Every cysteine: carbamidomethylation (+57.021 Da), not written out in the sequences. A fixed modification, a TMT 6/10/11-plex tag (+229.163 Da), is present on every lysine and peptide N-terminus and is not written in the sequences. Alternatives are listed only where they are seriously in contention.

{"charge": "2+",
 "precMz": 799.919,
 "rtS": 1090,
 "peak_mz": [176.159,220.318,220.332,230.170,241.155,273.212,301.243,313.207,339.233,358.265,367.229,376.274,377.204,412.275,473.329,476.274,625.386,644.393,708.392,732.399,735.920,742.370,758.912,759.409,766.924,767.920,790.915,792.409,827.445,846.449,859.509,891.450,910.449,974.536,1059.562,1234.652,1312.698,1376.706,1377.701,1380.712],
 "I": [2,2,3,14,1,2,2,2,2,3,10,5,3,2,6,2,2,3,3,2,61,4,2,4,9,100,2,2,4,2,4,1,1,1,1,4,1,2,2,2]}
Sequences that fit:
1. M(+15.99)VNVSDNAM(+15.99)K: strong
PTMs: oxidation on M1 and oxidation on M9
Formula: C60[13C]8H117N15[15N]2O22S2
Calculated monoisotopic mass: 1597.8210 Da
Backbone bonds with an ion: 5 of 9
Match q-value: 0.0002
Protein: Adhesin (DQK91_06585, A0A6P1ZI98)
Identified fragments:
767.920	parent-CH4SO++
230.170	tag ion
376.274	y1+
827.445	b6-CH4SO+
708.392	y4+
358.265	y1-H2O+
644.393	y4-CH4SO+
377.204	b1+
846.449	y6-CH4SO+
412.275	b2-CH4SO+
625.386	b4-CH4SO+
476.274	b2+
790.915	parent-H2O++
891.450	b6+
910.449	y6+
1059.562	y8-CH4SO+

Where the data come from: The sample is from Oceanidesulfovibrio marinus. Recorded for this sample: run type: fraction series; strain: CS1; material: cells. Proteins were cut into peptides with trypsin. Precursors were fragmented using HCD; instrument: Q Exactive Plus.